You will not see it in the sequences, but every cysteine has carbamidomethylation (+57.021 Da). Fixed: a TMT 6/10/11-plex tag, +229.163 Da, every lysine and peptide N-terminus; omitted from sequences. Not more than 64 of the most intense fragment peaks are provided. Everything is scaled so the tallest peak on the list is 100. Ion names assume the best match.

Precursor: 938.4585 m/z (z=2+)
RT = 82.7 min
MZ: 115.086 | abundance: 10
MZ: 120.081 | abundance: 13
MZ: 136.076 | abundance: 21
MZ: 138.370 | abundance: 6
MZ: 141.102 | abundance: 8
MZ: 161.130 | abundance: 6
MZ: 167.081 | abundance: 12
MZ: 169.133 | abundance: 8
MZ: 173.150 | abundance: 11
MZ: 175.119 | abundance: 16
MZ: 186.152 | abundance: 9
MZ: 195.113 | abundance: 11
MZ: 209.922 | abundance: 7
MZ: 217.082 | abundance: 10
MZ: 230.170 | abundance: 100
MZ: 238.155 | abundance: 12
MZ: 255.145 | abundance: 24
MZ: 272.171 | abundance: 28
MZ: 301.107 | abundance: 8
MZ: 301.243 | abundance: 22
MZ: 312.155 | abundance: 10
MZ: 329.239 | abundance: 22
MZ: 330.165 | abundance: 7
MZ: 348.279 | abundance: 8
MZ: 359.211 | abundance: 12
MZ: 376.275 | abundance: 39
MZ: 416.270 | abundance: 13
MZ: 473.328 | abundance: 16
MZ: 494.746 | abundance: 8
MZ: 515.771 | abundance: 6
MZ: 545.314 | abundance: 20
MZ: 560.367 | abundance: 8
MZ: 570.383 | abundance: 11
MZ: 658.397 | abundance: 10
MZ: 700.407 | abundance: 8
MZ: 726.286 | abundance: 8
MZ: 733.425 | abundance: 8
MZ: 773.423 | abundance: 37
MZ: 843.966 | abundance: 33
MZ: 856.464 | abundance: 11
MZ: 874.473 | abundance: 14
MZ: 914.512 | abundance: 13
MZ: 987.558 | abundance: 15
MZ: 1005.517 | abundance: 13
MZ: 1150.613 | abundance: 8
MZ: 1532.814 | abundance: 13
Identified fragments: immonium Y 136.076, y1+ 175.119, whole tag 230.170, y2-NH3+ 255.145, y2+ 272.171, a1+ 301.243, internal SEL-H2O 312.155, b1+ 329.239, internal SEL 330.165, b2+ 416.270, b3+ 545.314, b4+ 658.397, b5+ 773.423, b6-H2O+ 856.464, b6+ 874.473, b7+ 987.558, y8-H3PO4+ 1005.517, b8+ 1150.613
Plausible peptides:
* VSELDTIYCT(+79.97)LPR | high, 99%
Modified residues: phosphorylation on T10; Calculated mass: 1874.9052 Da; Precursor mass error: -1.5 ppm; From protein: Exophilin-5 (EXPH5, Q8NEV8); Residues: 1012-1024; Observed mass: 1874.902 Da; Order not fixed by the main ion series: C9-L11

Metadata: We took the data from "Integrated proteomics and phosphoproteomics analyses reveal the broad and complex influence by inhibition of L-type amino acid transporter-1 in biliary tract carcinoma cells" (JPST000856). Sample origin: Homo sapiens. Sample details: strain: HuCCT1; material: biliary tract cancer cells; extract: IMAC phosphopeptide enrichment. The digesting enzyme was trypsin. The instrument was Q Exactive.